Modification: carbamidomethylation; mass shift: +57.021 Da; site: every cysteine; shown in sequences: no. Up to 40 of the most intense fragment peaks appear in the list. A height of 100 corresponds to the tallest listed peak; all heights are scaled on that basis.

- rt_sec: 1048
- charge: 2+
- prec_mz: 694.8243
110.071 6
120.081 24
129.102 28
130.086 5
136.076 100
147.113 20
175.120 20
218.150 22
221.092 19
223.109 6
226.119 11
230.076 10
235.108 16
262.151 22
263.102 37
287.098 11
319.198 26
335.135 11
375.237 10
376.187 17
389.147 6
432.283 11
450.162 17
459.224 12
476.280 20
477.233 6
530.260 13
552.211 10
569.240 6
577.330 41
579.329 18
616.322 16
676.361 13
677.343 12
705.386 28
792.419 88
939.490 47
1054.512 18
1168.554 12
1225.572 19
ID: YGNDFSQTTISR
ID confidence: firm, 99%
Competing matches: none found
Modifications: none
Calculated monoisotopic mass: 1387.6368 Da
Mass error: -2.0 ppm
Backbone bonds with an ion: 11 of 11
Stretches of unproven order: none
Annotation:
120.081  F immonium
136.076  Y immonium
175.120  y1
221.092  b2
230.076  internal ND
235.108  internal FS
262.151  y2
263.102  internal DF
287.098  internal GND
335.135  b3
375.237  y3
450.162  b4
476.280  y4
577.330  y5
705.386  y6
792.419  y7
939.490  y8
1054.512  y9
1168.554  y10
1225.572  y11

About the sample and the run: Organism(s): Homo sapiens. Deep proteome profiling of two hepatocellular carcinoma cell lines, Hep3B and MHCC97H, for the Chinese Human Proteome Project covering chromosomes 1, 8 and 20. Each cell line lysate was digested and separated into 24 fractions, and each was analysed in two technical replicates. Recorded for this sample: run type: fraction series; strain: Hep3B; material: cells; health: hepatocellular carcinoma; method: Q Exactive, data-dependent LC-MS/MS; fraction: fraction 24. For these spectra the fragmentation method was HCD.